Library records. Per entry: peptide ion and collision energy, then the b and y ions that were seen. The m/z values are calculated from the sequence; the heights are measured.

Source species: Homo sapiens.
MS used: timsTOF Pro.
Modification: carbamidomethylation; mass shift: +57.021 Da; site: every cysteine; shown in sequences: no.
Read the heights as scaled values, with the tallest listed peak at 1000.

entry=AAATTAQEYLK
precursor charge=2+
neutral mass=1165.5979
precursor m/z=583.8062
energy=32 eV
#mass	intensity	Annotation
423.260	603	y(3)
487.251	674	b(6)
552.303	532	y(4)
680.361	482	y(5)
751.398	858	y(6)
852.446	1000	y(7)
953.494	340	y(8)
1024.531	482	y(9)
1095.568	376	y(10)

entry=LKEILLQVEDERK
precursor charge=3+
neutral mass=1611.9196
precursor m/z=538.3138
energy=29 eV
#mass	intensity	Annotation
303.214	202	y(2)
338.667	497	y(5)++
371.229	421	b(3)
432.257	278	y(3)
452.230	365	y(7)++
469.308	170	b(8)++
484.313	415	b(4)
508.772	389	y(8)++
547.283	1000	y(4)
565.314	409	y(9)++
597.397	906	b(5)
621.856	412	y(10)++
676.326	795	y(5)
686.378	140	y(11)++
710.481	672	b(6)
750.425	339	y(12)++
775.394	637	y(6)
838.540	96	b(7)
903.453	330	y(7)
937.608	58	b(8)
1016.537	155	y(8)
1129.621	219	y(9)
1242.705	243	y(10)

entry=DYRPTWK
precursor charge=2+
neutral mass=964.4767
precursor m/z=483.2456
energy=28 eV
#mass	intensity	Annotation
279.098	585	b(2)
333.192	257	y(2)
435.199	1000	b(3)
531.293	408	y(4)
532.251	316	b(4)
633.299	566	b(5)
687.394	855	y(5)
819.378	487	b(6)

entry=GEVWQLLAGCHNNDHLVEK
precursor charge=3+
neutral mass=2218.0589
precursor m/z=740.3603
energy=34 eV
#mass	intensity	Annotation
286.140	304	b(3)
472.219	330	b(4)
488.308	549	y(4)
600.278	333	b(5)
625.367	1000	y(5)
661.799	546	y(11)++
697.318	267	y(12)++
713.362	253	b(6)
753.860	414	y(13)++
810.402	472	y(14)++
874.431	300	y(15)++
897.483	253	b(8)
954.504	95	b(9)
967.471	414	y(16)++
968.480	359	y(8)
972.463	428	b(17)++
1017.005	326	y(17)++
1322.591	231	y(11)

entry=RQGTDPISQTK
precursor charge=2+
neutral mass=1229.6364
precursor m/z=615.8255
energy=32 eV
#mass	intensity	Annotation
248.160	371	y(2)
443.236	588	b(4)
463.251	503	y(4)
558.263	1000	b(5)
576.335	451	y(5)
655.316	560	b(6)
673.388	326	y(6)
768.400	366	b(7)
855.432	469	b(8)
983.490	394	b(9)
1084.538	240	b(10)

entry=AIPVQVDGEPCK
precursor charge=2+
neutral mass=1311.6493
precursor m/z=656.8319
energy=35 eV
#mass	intensity	Annotation
282.181	850	b(3)
381.250	536	b(4)
509.308	529	b(5)
608.377	471	b(6)
804.356	1000	y(7)
932.414	400	y(8)
1006.520	279	b(10)
1128.535	564	y(10)

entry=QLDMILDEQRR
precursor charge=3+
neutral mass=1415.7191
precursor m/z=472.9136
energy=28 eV
#mass	intensity	Annotation
294.664	675	y(4)++
352.178	99	y(5)++
408.720	1000	y(6)++
465.262	581	y(7)++
530.782	675	y(8)++
588.296	419	y(9)++
703.348	241	y(5)
816.432	461	y(6)
929.516	424	y(7)